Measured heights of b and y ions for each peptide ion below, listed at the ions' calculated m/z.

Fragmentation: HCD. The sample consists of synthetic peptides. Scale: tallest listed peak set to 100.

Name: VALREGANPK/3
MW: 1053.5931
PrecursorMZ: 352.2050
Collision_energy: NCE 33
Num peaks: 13
147.113 29 y1
171.113 8 b2
244.166 100 y2
358.208 4 y3
386.209 4 y7^2
429.246 1 y4
442.751 29 y8^2
478.270 82 y9^2
486.267 5 y5
697.399 1 b7
771.411 3 y7
811.442 1 b8
884.495 1 y8

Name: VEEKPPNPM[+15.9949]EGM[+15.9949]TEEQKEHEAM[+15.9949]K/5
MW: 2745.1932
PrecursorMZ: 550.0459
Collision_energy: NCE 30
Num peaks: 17
147.113 10 y1
229.118 61 b2
358.161 7 b3
365.185 7 y3
397.706 8 b7^2
459.210 10 y11^3
494.228 8 y4
508.745 7 y8^2
573.266 34 y9^2
631.287 32 y5
637.788 34 y10^2
651.606 100 y16^3
688.312 30 y11^2
754.322 29 y19^3
790.340 26 y13^2
794.404 21 b7
854.861 34 y14^2

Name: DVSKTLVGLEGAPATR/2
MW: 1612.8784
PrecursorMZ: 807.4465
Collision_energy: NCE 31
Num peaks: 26
175.119 8 y1
215.103 10 b2
276.167 2 y2
302.135 4 b3
347.204 1 y3
444.257 15 y4
515.294 3 y5
531.277 16 b5
572.315 27 y6
644.361 8 b6
656.883 6 y13^2
700.399 7 y14^2
701.358 19 y7
743.430 8 b7
749.933 1 y15^2
800.451 1 b8
814.442 13 y8
871.463 100 y9
913.535 1 b9
970.532 53 y10
1042.578 1 b10
1083.616 35 y11
1170.636 1 b12
1184.663 46 y12
1312.758 4 y13
1399.790 3 y14

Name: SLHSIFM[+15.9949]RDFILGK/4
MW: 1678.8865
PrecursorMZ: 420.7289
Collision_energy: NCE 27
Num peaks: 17
147.113 40 y1
159.113 9 y3^2
201.123 12 b2
204.134 79 y2
317.218 100 y3
338.182 25 b3
368.515 14 b9^3
425.214 16 b4
493.931 16 y12^3
498.271 22 y8^2
531.625 14 y13^3
552.269 59 b9^2
571.805 31 y9^2
625.803 58 b10^2
671.863 5 y11^2
682.345 10 b11^2
740.392 34 y12^2

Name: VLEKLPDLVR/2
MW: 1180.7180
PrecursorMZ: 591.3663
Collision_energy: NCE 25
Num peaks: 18
175.119 6 y1
213.160 22 b2
274.187 1 y2
342.202 14 b3
387.271 12 y3
420.769 13 y7^2
470.297 16 b4
485.290 37 y8^2
502.298 2 y4
541.832 23 y9^2
583.381 41 b5
599.351 100 y5
712.435 40 y6
795.461 8 b7
840.530 19 y7
908.545 1 b8
969.573 23 y8
1007.614 2 b9

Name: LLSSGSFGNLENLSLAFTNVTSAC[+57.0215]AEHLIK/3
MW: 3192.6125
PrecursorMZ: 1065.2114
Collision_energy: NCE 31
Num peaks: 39
147.113 10 y1
227.175 40 b2
260.197 7 y2
314.207 13 b3
373.281 12 y3
458.261 5 b5
510.340 27 y4
514.763 4 y9^2
565.287 6 y10^2
639.382 13 y5
692.361 11 b7
710.420 8 y6
722.367 7 y13^2
749.383 4 b8
795.901 8 y14^2
831.419 8 y15^2
863.426 9 b9
870.450 26 y7
931.477 4 y17^2
941.487 28 y8
976.510 7 b10
1028.519 49 y9
1045.041 6 y19^2
1105.552 10 b11
1129.567 100 y10
1166.104 4 y21^2
1219.595 10 b12
1228.635 24 y11
1251.636 9 y23^2
1342.678 31 y12
1397.197 4 y26^2
1419.711 4 b14
1443.726 39 y13
1484.229 3 y28^2
1590.794 32 y14
1603.833 4 b16
1661.832 26 y15
1774.916 6 y16
1861.948 11 y17

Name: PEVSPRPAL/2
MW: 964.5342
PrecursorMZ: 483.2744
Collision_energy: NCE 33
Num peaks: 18
132.102 1 y1
203.139 1 y2
227.103 72 b2
277.176 1 y5^2
300.192 7 y3
320.692 1 y6^2
326.171 10 b3
333.682 1 b6^2
382.208 1 b7^2
413.203 3 b4
417.727 1 b8^2
456.293 2 y4
553.346 30 y5
640.378 57 y6
666.357 2 b6
739.446 100 y7
834.447 1 b8
868.489 59 y8

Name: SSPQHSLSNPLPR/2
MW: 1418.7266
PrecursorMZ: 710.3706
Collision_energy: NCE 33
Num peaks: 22
175.071 4 b2
175.119 7 y1
272.172 23 y2
385.256 2 y3
400.183 4 b4
482.309 23 y4
510.783 59 y9^2
537.242 12 b5
574.812 4 y10^2
596.352 13 y5
623.339 100 y11^2
624.274 7 b6
666.855 10 y12^2
683.383 35 y6
737.358 4 b7
796.468 34 y7
824.390 1 b8
883.500 84 y8
938.433 6 b9
1020.559 69 y9
1148.617 16 y10
1245.670 7 y11

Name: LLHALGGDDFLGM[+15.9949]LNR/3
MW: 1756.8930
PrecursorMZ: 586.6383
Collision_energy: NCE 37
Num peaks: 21
175.119 16 y1
227.175 2 b2
275.144 2 y4^2
289.162 14 y2
303.655 3 y5^2
360.197 3 y6^2
364.234 40 b3
389.216 3 b8^2
402.246 23 y3
435.271 42 b4
446.730 5 b9^2
548.355 30 b5
549.281 10 y4
605.377 10 b6
606.303 100 y5
662.398 6 b7
719.387 25 y6
777.425 8 b8
866.455 3 y7
892.452 56 b9
1039.521 26 b10

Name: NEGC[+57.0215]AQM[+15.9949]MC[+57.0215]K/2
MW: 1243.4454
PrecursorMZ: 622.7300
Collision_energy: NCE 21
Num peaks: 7
244.093 52 b2
307.143 14 y2
585.219 24 y4
713.278 23 y5
784.315 18 y6
944.346 24 y7
1001.367 100 y8

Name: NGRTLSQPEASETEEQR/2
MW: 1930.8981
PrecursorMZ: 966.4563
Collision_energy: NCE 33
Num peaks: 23
175.119 46 y1
303.178 100 y2
328.173 27 b3
429.220 8 b4
432.220 39 y3
542.305 7 b5
629.337 16 b6
662.310 50 y5
757.395 62 b7
791.353 6 y6
878.385 7 y7
880.924 7 y15^2
909.435 16 y16^2
949.422 62 y8
983.490 52 b9
1054.528 19 b10
1175.517 94 y10
1270.602 39 b12
1303.576 9 y11
1390.608 18 y12
1500.693 22 b14
1604.740 9 y14
1629.735 31 b15